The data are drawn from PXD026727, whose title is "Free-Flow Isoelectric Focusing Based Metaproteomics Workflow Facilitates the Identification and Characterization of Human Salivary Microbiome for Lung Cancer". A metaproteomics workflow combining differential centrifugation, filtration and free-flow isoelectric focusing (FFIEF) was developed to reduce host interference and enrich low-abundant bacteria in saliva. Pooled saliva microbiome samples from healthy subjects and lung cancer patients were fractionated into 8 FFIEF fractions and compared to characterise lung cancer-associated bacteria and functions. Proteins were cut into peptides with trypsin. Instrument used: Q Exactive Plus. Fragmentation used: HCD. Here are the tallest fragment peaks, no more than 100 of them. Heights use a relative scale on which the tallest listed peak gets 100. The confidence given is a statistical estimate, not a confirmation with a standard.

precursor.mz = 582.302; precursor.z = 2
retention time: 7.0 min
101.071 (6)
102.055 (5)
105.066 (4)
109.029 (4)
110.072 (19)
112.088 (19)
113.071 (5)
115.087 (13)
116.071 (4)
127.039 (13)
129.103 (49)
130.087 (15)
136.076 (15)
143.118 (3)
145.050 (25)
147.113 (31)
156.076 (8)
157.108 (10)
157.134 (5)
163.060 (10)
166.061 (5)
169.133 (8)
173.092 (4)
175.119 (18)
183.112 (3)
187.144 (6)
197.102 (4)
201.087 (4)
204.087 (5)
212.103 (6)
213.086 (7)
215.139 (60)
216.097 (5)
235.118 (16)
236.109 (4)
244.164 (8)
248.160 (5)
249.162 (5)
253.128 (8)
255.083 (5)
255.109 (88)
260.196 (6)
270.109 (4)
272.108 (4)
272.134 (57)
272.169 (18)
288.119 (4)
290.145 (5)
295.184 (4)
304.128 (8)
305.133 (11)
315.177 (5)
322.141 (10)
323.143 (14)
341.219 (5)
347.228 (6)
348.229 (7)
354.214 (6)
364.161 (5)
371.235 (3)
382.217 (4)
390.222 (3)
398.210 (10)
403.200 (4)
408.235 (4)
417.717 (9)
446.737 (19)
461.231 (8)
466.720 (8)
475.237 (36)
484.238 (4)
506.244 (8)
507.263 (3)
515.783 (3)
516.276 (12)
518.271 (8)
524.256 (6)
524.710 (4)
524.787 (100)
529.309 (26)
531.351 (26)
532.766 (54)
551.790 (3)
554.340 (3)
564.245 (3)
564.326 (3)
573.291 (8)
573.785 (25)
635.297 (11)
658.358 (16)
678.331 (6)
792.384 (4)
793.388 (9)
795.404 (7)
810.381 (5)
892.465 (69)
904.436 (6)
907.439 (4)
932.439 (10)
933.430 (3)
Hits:
1) DRPHEGTRPV - 99%
PTMs: none
Chemical formula: C48H78N18O16
Neutral mass: 1162.589 Da
Cleavage: one end was not made by the enzyme
Peak annotations:
immonium E 102.055
immonium H 110.072
immonium R-NH3 112.088
y2 215.139
int(PH) 235.118
b2-NH3 255.109
int(EGT-H2O) 270.109
b2 272.134
int(EGT) 288.119
int(GTR) 315.177
y3-NH3 354.214
int(PHE) 364.161
y3 371.235
y7 2+ 398.210
y8 2+ 446.737
b8-NH3 2+ 466.720
b8 2+ 475.237
b4 506.244
y9-H2O 2+ 515.783
y9-NH3 2+ 516.276
y9 2+ 524.787
y5 529.309
parent-H2O 2+ 573.291
parent-NH3 2+ 573.785
b5 635.297
y6 658.358
int(PHEGTR) 678.331
b7 793.388
y7 795.404
y8 892.465
b8-NH3 932.439
b8-NH3 isotope 933.430